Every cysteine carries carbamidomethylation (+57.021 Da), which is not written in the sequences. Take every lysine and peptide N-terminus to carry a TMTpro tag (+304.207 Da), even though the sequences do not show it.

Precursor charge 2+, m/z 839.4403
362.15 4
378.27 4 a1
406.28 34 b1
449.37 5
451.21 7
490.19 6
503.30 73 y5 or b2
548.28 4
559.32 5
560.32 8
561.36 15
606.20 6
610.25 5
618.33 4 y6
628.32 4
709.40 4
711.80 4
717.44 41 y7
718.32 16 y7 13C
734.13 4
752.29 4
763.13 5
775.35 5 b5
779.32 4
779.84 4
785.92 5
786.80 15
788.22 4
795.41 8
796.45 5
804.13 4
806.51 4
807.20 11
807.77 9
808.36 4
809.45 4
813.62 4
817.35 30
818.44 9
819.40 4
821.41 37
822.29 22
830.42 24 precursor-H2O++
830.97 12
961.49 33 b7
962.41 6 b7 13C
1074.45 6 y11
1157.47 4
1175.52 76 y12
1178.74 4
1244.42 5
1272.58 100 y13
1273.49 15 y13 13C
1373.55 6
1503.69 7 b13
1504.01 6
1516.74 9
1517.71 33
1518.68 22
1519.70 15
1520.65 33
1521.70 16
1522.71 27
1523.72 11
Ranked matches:
  TPTGNADVDSGLAR - near certain
Molecular formula: C63[13C]7H117N19[15N]2O26
Precursor error: +0.4 ppm
Share of listed intensity explained: 48%
Backbone bonds with an ion: 7 of 13
Protein match: Uncharacterized protein (KY5_1684c, A0A291Q530)
Position in protein: 39-52
Protein's organism: Streptomyces formicae

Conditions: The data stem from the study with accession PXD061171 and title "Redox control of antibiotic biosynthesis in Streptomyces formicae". Source species: Streptomyces formicae. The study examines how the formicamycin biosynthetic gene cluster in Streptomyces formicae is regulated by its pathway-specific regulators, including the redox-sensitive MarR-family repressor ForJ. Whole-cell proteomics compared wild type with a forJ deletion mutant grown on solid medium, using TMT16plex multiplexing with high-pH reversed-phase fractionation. Digestion of the proteins employed trypsin. These are CID spectra acquired on Orbitrap Eclipse. Fragment tolerance: 0.5 m/z.